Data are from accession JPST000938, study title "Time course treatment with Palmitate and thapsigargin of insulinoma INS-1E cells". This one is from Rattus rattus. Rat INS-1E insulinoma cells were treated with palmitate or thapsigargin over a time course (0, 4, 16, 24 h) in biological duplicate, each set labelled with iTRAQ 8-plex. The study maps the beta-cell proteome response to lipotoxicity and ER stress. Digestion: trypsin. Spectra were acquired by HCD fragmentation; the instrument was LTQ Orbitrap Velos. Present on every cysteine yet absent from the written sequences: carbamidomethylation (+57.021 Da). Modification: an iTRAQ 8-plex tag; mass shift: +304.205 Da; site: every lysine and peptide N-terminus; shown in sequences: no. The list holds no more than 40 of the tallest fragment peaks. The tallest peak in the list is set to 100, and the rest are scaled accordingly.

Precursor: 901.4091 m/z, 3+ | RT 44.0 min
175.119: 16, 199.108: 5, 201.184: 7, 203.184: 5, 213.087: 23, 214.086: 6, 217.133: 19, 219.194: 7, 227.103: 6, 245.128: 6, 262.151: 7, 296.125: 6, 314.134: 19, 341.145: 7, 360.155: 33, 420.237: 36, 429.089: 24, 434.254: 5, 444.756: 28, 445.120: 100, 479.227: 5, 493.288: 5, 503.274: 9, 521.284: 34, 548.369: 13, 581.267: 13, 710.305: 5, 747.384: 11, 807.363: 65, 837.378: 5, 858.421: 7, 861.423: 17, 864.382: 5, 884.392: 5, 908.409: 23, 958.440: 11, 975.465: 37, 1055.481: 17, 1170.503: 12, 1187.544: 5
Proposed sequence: DTPENNPDTPFDFTPENYER (very high)
Modifications: only the fixed ones
Chemical formula: C111[13C]7H168N29[15N]O43
Theoretical neutral mass: 2701.2087 Da
Cleavages seen: 13 of 19
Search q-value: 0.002
Protein: NADH dehydrogenase [ubiquinone] flavoprotein 2, mitochondrial (Ndufv2, P19234)
Position in protein: 42-61
Ion assignments: y6 = 807.363, b6 = 975.465, b1 = 420.237, b2 = 521.284, internal PFD = 360.155, y7 = 908.409, internal PD = 213.087, internal PF-CO = 217.133, internal PDT = 314.134, b5 = 861.423, y8 = 1055.481, y1 = 175.119, y4 = 581.267, y9 = 1170.503, b4 = 747.384, b6-NH3 = 958.440, b2-H2O = 503.274, internal PEN = 341.145, internal PE = 227.103, internal PDT-H2O = 296.125, internal PF = 245.128, internal PD iso1 = 214.086, internal TP = 199.108, y5 = 710.305, b8 = 1187.544, y14^2 = 864.382, a2 = 493.288